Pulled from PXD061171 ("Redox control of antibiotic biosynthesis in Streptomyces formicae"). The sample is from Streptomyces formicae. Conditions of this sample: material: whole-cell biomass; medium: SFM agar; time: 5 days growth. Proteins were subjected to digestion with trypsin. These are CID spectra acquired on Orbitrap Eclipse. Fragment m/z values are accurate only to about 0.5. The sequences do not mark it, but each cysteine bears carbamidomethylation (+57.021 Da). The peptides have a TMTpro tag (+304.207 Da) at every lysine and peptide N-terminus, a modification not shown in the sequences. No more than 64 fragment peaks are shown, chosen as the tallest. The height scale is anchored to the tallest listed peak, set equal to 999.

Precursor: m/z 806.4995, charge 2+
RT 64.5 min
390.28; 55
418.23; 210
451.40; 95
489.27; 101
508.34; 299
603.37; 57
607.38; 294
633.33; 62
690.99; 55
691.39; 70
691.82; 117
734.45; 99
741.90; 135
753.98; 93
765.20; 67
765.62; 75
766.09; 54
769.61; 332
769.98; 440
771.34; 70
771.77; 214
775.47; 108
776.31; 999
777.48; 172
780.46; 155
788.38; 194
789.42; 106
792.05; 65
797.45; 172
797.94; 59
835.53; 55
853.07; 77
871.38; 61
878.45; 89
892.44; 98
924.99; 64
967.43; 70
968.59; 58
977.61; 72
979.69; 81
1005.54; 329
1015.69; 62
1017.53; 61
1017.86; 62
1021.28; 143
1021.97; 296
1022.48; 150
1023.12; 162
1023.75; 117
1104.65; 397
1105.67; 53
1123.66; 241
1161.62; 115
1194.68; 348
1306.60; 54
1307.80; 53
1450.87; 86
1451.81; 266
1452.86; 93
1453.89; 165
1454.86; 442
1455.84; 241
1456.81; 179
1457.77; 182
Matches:
1) LAGSTTGIVGK (prob. 0.99)
Mods: only the fixed ones; Chemical formula: C59[13C]14H128N14[15N]4O21; Matched intensity: 34%; Bond coverage: 9 of 10; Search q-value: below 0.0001
Peak identities: 390.28 is a(1)+, 418.23 is b(1)+, 451.40 is y(1)+, 489.27 is b(2)+, 508.34 is y(2)+, 607.38 is y(3)+, 633.33 is b(4)+, 734.45 is b(5)+, 777.48 is y(5)+, 797.45 is p-H2O++, 835.53 is b(6)+, 878.45 is y(6)+, 892.44 is b(7)+, 977.61 is a(8)+, 979.69 is y(7)+, 1005.54 is b(8)+, 1104.65 is b(9)+, 1123.66 is y(9)+, 1161.62 is b(10)+, 1194.68 is y(10)+